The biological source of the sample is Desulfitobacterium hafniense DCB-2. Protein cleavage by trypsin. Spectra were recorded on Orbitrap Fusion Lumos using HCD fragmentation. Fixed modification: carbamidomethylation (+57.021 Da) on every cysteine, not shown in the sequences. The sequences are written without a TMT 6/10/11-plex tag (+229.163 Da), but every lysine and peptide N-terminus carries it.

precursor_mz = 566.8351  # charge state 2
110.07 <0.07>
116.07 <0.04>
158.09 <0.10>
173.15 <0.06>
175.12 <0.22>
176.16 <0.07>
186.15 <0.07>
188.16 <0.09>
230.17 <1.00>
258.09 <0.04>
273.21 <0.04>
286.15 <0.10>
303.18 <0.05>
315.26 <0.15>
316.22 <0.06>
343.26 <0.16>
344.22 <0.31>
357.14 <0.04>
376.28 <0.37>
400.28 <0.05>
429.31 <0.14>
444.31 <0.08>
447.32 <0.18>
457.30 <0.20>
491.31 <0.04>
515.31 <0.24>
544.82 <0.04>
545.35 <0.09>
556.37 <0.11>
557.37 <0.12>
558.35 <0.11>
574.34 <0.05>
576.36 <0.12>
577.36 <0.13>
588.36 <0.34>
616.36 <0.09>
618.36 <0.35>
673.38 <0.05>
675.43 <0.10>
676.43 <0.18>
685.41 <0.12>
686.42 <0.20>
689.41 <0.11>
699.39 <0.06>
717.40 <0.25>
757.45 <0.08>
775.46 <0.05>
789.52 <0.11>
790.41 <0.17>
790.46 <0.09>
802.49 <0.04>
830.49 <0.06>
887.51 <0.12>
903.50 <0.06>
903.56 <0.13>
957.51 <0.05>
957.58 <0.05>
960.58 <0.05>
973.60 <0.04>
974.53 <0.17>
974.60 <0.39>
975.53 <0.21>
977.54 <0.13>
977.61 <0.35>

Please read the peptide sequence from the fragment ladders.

Since the precursor at m/z 566.8351 has charge 2+, its neutral mass is 1131.656 Da.

Beginning at water plus a proton (19.018), read the y ions from the C-terminus:
y1 175.12: +156.10 = R
y ion 303.18: +128.06 = a gap consistent with Q, or A + G
y ion 618.36: +315.18 = an unread stretch
y ion 790.41: +172.05 = a gap consistent with D + G
Last y -> MH+ (whole peptide): 342.25 = L/I with the terminal +229.16

The b series is read from the N-terminus and starts from a proton (1.007):
b1 343.26: +342.25 = L/I with the terminal +229.16
b2 400.28: +57.02 = G
b3 515.31: +115.03 = D
b4 616.36: +101.05 = T
b5 717.40: +101.04 = T
b6 830.49: +113.09 = L/I
b7 887.51: +57.02 = G
Final b -> MH+ less water: 227.14 = a gap consistent with A + R, or L/I + N, or Q + V

From b 887.51, y 175.12 and the neutral mass: 71.04 = A

This spectrum was matched to IGDTTIGAR, which has a computed mass of 1131.645 Da. The mass differences alone cannot distinguish L from I.

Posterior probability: 99%
Assignments: 175.12: y1, 303.18: y3, 618.36: y6, 790.41: y8, 343.26: b1, 400.28: b2, 515.31: b3, 616.36: b4, 717.40: b5, 830.49: b6, 887.51: b7, 158.09: y1-NH3, 286.15: y3-NH3, 699.39: b5-H2O, 315.26: a1, 588.36: a4, 689.41: a5, 802.49: a6, 230.17: whole tag